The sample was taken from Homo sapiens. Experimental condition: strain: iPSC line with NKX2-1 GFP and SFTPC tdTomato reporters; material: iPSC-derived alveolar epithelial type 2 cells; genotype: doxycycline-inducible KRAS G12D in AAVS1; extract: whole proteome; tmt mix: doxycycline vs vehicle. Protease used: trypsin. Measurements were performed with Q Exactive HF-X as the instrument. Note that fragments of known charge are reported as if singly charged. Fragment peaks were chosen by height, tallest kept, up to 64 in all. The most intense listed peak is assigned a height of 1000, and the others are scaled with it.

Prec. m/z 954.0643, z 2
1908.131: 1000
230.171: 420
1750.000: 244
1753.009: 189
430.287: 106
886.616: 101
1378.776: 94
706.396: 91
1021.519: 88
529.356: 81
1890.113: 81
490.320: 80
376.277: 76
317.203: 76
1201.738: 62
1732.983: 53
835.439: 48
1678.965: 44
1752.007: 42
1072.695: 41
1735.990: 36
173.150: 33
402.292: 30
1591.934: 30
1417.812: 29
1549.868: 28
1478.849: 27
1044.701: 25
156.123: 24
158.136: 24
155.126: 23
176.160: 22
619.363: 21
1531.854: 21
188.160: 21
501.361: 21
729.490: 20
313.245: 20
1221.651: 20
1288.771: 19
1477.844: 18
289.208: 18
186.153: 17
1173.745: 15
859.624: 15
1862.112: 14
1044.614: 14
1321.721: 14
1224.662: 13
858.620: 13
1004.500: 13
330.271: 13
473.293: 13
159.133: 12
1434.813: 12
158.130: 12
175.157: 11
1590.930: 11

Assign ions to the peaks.
376.277 = y1 +K[TMT6plex]; 490.320 = y2 +N; 619.363 = y3 +E; 706.396 = y4 +S; 835.439 = y5 +E; 1021.519 = y6 +W; 1378.776 = y7 +K[TMT6plex]; 1477.844 = y8 +V; 1590.930 = y9 +L; 317.203 = b1 +[TMT6plex]-S; 430.287 = b2 +L; 529.356 = b3 +V; 886.616 = b4 +K[TMT6plex]; 1072.695 = b5 +W; 1201.738 = b6 +E; 1288.771 = b7 +S; 1417.812 = b8 +E; 1531.854 = b9 +N; 473.293 = y2-NH3; 1004.500 = y6-NH3; 289.208 = a1; 402.292 = a2; 501.361 = a3; 858.620 = a4; 1044.701 = a5; 1173.745 = a6; 230.171 = tag ion; 1478.849 = y8 iso1

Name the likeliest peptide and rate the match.
[TMT6plex]-SLVK[TMT6plex]WESENK[TMT6plex] (99%)

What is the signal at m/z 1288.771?
The ion at m/z 1288.771 is b7, corresponding to the first 7 residues (SLVKWES), charge 1+.

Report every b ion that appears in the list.
b1, b2, b3, b4, b5, b6, b7, b8 and b9.

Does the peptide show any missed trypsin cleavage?
1 missed: after K4.

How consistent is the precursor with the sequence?
With a calculated m/z of 954.0639, the error comes to +0.4 ppm.